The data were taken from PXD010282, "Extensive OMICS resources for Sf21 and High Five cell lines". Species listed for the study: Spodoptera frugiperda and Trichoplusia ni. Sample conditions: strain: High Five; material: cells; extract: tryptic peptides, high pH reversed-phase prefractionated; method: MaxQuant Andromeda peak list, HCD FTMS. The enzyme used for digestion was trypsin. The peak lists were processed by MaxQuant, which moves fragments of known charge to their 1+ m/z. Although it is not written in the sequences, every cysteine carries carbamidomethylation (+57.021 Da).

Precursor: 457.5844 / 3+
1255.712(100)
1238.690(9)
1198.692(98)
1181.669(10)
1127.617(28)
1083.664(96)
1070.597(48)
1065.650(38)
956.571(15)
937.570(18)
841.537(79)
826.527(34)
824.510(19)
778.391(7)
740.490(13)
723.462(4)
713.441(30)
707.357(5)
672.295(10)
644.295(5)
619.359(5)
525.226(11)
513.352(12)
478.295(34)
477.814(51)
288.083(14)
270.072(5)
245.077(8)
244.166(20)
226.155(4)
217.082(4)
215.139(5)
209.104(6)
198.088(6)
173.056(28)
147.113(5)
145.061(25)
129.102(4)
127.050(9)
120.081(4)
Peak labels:
1255.712	y11
1198.692	y10
1083.664	y9
841.537	y7
477.814	y8 2+
1065.650	y9-H2O
173.056	b2
145.061	a2
824.510	y7-NH3
288.083	b3
740.490	y6
513.352	y4
1181.669	y10-NH3
1238.690	y11-NH3
245.077	int DE
619.359	y11-H2O 2+
270.072	b3-H2O
147.113	y1
215.139	int IT
723.462	y6-NH3
129.102	y1-H2O
217.082	int DE-CO
ID: N(deam)GDEITARPIRK
Posterior probability: 0.95
Close rivals: none
PTMs: deamidation on N1
Formula: C57H99N19O20
Calculated monoisotopic mass: 1369.7314 Da
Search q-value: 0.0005
Protein: Inositol-3-phosphate synthase (LOC113499177, A0A7E5W4A1)
Residues: 35-46
Species: Trichoplusia ni
Order not fixed by the main ion series: A7-R8, P9-R11